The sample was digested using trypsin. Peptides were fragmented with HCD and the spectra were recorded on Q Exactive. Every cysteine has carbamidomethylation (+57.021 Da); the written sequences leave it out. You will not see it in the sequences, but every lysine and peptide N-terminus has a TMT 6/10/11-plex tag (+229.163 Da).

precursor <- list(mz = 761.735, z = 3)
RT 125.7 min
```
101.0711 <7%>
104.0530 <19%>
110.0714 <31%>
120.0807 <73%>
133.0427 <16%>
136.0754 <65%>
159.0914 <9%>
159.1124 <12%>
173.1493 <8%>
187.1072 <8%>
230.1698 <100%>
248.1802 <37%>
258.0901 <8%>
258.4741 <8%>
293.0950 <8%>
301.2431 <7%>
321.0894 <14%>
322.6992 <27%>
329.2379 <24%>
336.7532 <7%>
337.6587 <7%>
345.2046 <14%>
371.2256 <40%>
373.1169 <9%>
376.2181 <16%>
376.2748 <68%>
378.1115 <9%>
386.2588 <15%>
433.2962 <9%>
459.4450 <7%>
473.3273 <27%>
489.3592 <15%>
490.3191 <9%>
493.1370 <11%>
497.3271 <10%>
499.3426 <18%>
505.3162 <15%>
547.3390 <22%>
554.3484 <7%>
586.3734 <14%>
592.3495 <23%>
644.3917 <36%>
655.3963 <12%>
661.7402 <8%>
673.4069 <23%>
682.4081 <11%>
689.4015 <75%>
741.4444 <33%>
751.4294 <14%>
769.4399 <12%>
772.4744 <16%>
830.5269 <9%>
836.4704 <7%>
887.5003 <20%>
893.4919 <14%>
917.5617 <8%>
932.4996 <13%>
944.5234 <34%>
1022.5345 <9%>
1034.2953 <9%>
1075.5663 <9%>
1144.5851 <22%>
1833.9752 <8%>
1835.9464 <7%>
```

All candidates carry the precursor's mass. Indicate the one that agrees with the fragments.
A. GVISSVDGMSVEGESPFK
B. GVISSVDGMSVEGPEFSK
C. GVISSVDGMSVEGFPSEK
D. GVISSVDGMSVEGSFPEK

Candidate C. Matched b and y ions per candidate: 12 for A, 12 for B, 16 for C and 13 for D.

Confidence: 0.99
Assignments: 104.0530 -> imm(M), 120.0807 -> imm(F), 230.1698 -> whole tag, 345.2046 -> y4 2+, 376.2748 -> y1, 386.2588 -> b2, 499.3426 -> b3, 505.3162 -> y2, 586.3734 -> b4, 592.3495 -> y3, 655.3963 -> b5-H2O, 673.4069 -> b5, 689.4015 -> y4, 772.4744 -> b6, 836.4704 -> y5, 887.5003 -> b7, 893.4919 -> y6, 944.5234 -> b8, 1022.5345 -> y7, 1075.5663 -> b9, 1144.5851 -> b10-H2O